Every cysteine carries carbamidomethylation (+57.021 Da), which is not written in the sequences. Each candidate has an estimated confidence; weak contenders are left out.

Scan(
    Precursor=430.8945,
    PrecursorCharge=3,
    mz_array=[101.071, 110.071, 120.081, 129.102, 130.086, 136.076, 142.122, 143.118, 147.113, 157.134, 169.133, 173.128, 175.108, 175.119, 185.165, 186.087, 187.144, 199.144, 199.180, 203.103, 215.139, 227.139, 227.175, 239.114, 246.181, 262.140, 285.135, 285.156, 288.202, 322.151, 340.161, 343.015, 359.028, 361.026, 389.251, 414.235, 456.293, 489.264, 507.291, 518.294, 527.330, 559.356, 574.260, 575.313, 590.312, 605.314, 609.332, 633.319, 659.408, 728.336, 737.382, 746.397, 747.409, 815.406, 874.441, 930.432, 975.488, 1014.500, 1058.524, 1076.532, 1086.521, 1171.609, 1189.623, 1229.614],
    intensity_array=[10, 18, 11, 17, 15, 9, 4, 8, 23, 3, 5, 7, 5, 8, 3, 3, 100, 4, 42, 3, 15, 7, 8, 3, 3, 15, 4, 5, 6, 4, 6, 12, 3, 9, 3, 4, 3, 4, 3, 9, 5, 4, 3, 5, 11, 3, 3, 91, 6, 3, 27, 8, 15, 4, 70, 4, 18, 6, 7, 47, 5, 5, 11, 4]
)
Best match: TLTTHFTNIDK
Probability correct: 0.99
Modifications: none; Formula: C57H91N15O19; Precursor mass error: +0.1 ppm; Bond coverage: 9 of 10
What each peak is:
- 147.113: y1+
- 262.140: y2+
- 489.264: y4+
- 590.312: y5+
- 737.382: y6+
- 874.441: y7+
- 975.488: y8+
- 1076.532: y9+
- 1189.623: y10+
- 215.139: b2+
- 129.102: y1-H2O+
- 130.086: y1-NH3+
- 1058.524: y9-H2O+
- 1171.609: y10-H2O+
- 187.144: a2+
- 175.108: TT-CO internal
- 203.103: TT internal
- 239.114: TH internal
- 285.135: HF internal
- 322.151: TTH-H2O internal
- 340.161: TTH internal
- 110.071: imm H
- 120.081: imm F

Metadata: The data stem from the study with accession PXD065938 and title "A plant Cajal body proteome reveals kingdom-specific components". Sampled organism(s): Nicotiana benthamiana. Experimental condition: material: leaf nuclear fractions and isolated Cajal bodies; extract: fluorescence-activated sorted nuclei and particles, crosslink reversed; method: label-free, Orbitrap Exploris 480, top20 HCD; pooled peak list. The protease here was trypsin. The software merged each recognised isotope cluster into one peak at charge 1.